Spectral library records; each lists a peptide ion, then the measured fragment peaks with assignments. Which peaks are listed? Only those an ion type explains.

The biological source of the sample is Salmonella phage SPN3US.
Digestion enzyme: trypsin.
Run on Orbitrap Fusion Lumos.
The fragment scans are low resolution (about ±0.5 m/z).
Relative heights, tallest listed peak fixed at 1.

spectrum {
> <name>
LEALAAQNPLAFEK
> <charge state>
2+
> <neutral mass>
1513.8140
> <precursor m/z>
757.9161
#MZ,I(rel),label
120.18,0.24,Imm-F
129.11,0.60,y1-H2O
147.09,0.38,y1
215.15,0.42,a2
243.14,1.00,b2
296.23,0.25,b3-H2O
314.17,0.96,b3
399.25,0.28,a4
423.26,0.25,y3
494.18,0.24,y4
704.41,0.56,y6
749.05,0.35,prec-H2O++
818.44,0.36,y7
1017.57,0.46,y9
1088.59,0.43,y10
}
Reliability: very high, 99%

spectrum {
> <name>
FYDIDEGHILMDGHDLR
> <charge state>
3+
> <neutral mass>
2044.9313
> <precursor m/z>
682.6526
#MZ,I(rel),label
110.12,0.27,Imm-H
120.10,1.00,Imm-F
136.07,0.74,Imm-Y
157.13,0.21,y1-H2O
175.16,0.27,y1
283.18,0.66,a2
288.20,0.46,y2
426.23,0.30,b3
597.37,0.28,y5
632.49,0.19,y11++
654.30,0.21,b5
754.71,0.25,y13++
843.36,0.19,y7
950.38,0.19,y16++
956.46,0.25,y8
}
Reliability: very high, 99%